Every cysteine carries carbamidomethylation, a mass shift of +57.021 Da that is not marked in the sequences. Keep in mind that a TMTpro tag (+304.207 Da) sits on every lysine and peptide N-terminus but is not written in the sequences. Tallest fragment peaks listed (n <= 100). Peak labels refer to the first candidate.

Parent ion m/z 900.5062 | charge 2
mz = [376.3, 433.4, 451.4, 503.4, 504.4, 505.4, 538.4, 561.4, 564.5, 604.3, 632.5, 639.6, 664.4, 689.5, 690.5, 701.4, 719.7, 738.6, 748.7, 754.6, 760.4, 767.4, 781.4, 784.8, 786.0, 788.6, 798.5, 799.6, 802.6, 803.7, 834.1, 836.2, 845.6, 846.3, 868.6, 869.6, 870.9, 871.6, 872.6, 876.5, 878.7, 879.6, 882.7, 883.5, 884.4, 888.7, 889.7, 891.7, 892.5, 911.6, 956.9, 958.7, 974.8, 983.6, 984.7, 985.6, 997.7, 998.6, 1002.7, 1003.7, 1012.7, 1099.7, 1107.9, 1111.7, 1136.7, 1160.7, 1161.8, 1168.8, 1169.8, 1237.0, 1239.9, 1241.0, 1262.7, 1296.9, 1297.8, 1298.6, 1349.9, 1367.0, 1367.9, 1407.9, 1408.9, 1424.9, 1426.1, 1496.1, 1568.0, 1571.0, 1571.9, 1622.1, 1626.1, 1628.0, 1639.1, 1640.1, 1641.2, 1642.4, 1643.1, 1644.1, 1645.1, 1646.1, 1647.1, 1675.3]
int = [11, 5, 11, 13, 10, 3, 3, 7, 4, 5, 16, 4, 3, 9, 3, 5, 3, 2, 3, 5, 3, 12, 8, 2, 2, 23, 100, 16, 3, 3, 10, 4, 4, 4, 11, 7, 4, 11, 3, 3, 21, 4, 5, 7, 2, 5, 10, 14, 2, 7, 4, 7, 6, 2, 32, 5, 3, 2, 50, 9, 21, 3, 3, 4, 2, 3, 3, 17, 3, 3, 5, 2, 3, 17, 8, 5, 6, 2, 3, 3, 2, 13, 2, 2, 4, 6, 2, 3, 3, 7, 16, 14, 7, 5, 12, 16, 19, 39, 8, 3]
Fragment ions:
| m/z | ion |
|---|---|
| 503.4 | y5 |
| 701.4 | y7 |
| 798.5 | y8 |
| 911.6 | y9 |
| 1012.7 | y10 |
| 1111.7 | y11 |
| 1168.8 | y12 |
| 1239.9 | y13 |
| 1296.9 | y14 |
| 1424.9 | y15 |
| 376.3 | b1 |
| 504.4 | b2 |
| 561.4 | b3 |
| 632.5 | b4 |
| 689.5 | b5 |
| 788.6 | b6 |
| 889.7 | b7 |
| 1002.7 | b8 |
| 1099.7 | b9 |
| 1626.1 | b15 |
| 1407.9 | y15-NH3 |
| 871.6 | b7-H2O |
| 984.7 | b8-H2O |
| 1367.0 | a12 |
| 891.7 | parent-H2O++ |
| 505.4 | b2 isotope |
| 690.5 | b5 isotope |
| 799.6 | y8 isotope |
| 1003.7 | b8 isotope |
| 1169.8 | y12 isotope |
| 1241.0 | y13 isotope |
| 1408.9 | y15-NH3 isotope |
| 1426.1 | y15 isotope |
Best match: AQGAGVTLPPTPSGSR
Certainty: 99%
Molecular formula: C71[13C]7H131N21[15N]2O25
Monoisotopic mass: 1798.9862 Da
Precursor mass error: +6.5 ppm
Matched intensity: 52%
Measured neutral mass: 1798.998 Da
Order taken from the database: P10-T11, P12-S15

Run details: Material from Homo sapiens was analysed. Sample conditions: strain: Ramos; material: cells. The peptides come from proteins digested with trypsin. Fragmentation used: CID. Fragments were measured at unit resolution, so match them within 0.5 m/z.